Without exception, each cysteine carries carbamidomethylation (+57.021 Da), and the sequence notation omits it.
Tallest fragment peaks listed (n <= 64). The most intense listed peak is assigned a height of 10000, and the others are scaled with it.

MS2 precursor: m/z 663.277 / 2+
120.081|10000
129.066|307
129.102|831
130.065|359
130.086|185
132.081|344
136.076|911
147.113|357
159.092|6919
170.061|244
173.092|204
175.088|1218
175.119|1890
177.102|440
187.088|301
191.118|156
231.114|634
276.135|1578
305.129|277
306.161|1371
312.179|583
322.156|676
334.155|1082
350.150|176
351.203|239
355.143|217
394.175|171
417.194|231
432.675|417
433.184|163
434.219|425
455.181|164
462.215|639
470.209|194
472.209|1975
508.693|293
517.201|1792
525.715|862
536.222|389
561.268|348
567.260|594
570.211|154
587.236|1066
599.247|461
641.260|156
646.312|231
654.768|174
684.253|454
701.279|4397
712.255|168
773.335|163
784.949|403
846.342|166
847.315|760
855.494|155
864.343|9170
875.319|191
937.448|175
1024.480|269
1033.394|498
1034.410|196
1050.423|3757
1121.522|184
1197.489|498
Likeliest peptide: GAFWYNDCHR, probability 99%
Mods: only the fixed ones | Formula: C59H76N18O16S | Calculated mass: 1324.5407 Da | Matched intensity: 83% | Bonds covered: 8 of 9 | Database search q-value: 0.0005 | From protein: Fibrinogen C-terminal domain-containing protein (LOC127374614, A0A8C4DSV2) | Position in protein: 215-224 | Protein's organism: Dicentrarchus labrax | Cleavage: one end was not made by the enzyme
Fragment matches: 120.081 immonium F | 864.343 y6 | 159.092 immonium W | 701.279 y5 | 1050.423 y7 | 472.209 y3 | 175.119 y1 | 517.201 y7-17^2 | 276.135 b3 | 306.161 internal-FW-28 | 334.155 internal-FW | 587.236 y4 | 136.076 immonium Y | 525.715 y7^2 | 847.315 y6-17 | 322.156 internal-WY-28 | 462.215 b4 | 312.179 y2 | 1033.394 y7-17 | 1197.489 y8 | 599.247 y8^2 | 684.253 y5-17 | 434.219 a4 | 432.675 y6^2 | 129.066 b2 | 350.150 internal-WY | 654.768 precursor-17^2 | 455.181 y3-17 | 570.211 y4-17

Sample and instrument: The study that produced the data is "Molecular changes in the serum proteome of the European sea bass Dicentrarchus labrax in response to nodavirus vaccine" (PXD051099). The origin of the sample is Dicentrarchus labrax. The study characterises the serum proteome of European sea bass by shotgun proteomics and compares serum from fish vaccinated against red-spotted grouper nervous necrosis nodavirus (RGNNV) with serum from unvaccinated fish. Sample conditions: material: blood serum. Cleaved with trypsin. Recorded on Orbitrap Exploris 480.